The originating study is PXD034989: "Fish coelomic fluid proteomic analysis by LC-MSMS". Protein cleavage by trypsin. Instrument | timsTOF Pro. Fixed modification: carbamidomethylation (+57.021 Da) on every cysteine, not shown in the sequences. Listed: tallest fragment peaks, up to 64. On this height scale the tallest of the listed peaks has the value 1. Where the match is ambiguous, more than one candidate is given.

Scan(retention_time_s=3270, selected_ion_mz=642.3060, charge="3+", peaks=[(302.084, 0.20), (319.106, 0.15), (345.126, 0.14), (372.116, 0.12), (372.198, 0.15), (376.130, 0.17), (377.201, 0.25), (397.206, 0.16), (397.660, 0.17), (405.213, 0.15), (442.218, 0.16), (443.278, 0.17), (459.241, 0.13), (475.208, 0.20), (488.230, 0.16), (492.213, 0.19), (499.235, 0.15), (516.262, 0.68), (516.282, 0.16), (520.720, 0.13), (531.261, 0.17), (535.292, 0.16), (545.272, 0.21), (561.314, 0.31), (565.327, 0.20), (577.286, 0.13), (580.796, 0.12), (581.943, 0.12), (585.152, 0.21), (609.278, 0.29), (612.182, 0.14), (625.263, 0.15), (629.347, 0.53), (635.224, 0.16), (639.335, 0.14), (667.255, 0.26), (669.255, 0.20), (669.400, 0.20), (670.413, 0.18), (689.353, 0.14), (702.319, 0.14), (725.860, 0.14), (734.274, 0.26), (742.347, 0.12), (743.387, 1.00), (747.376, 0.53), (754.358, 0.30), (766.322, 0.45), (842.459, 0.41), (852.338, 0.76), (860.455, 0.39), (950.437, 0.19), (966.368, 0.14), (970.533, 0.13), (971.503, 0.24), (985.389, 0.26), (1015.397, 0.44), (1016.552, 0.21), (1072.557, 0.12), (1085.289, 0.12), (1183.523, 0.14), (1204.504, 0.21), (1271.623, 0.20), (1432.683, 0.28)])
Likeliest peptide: VPMM[+15.9949]YQSTEVNIGHFR [60%]; else VPM[+15.9949]MYQSTEVNIGHFR [40%]
Fragment assignments for the first candidate:
- y_3, 459.241
- y_4, 516.262
- y_5, 629.347
- y_6, 743.387
- y_6^2+, 372.198
- y_7, 842.459
- y_8, 971.503
- y_9, 1072.557
- y_12^2+, 725.860
- y_15^3+, 609.278
- b_4, 475.208
- b_6, 766.322
- y_3-17, 442.218
- y_4-17, 499.235
- y_12-18, 1432.683
- internal-PMM[+15.9949]YQ, 667.255